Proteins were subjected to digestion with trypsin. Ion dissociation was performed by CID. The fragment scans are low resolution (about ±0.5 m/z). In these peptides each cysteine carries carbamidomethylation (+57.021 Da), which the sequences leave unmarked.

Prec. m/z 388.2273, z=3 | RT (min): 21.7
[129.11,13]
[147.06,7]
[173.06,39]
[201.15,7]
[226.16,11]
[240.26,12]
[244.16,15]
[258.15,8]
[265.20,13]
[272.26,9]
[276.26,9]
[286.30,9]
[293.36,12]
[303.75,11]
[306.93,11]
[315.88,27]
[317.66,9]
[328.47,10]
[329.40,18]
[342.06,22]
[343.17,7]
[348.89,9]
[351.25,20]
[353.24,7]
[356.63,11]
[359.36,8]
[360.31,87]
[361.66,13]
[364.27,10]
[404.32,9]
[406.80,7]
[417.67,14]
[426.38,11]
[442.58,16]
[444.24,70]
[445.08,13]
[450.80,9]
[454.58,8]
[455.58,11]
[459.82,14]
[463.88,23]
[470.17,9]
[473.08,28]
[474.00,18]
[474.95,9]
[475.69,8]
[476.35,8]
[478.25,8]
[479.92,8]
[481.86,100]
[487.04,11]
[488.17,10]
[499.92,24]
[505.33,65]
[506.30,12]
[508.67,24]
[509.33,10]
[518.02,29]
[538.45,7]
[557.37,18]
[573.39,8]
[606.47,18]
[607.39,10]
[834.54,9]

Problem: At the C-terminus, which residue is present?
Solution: The residue is lysine (K).

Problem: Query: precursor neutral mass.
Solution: Applying (m/z − 1.00728) × 3 yields 1161.660 Da.

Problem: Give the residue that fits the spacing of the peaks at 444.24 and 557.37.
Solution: With a residue mass of 113.08, leucine or isoleucine (L/I) matches the gap of 113.13.

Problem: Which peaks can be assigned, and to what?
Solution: y1 +K = 147.06, y2 +E = 276.26, y3 +K = 404.32, y4 +T = 505.33, y5 +T = 606.47, y5 2+ = 303.75, y6 2+ +I = 360.31, y7 +D = 834.54, y7 2+ = 417.67, y8 2+ +K = 481.86, y9 2+ +L = 538.45, b2 +SL = 201.15, b4 +KD = 444.24, b5 +I = 557.37, y1-H2O = 129.11, y2-H2O = 258.15, b9-H2O 2+ = 499.92, a2 = 173.06, b4 isotope = 445.08, y4 isotope = 506.30

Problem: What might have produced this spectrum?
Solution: SLKDITTKEK [99%]

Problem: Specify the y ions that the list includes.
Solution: y1, y2, y3, y4, y5, y6, y7, y8 and y9.

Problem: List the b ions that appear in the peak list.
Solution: b2, b4 and b5.

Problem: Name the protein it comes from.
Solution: ATP synthase peripheral stalk subunit OSCP, mitochondrial (Atp5po, Q06647, Rattus norvegicus), residues 91 to 100; number of other genes with the same peptide: 1.

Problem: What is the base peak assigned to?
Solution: m/z 481.86 corresponds to y8 2+, i.e. the last 8 residues (KDITTKEK), charge 2+.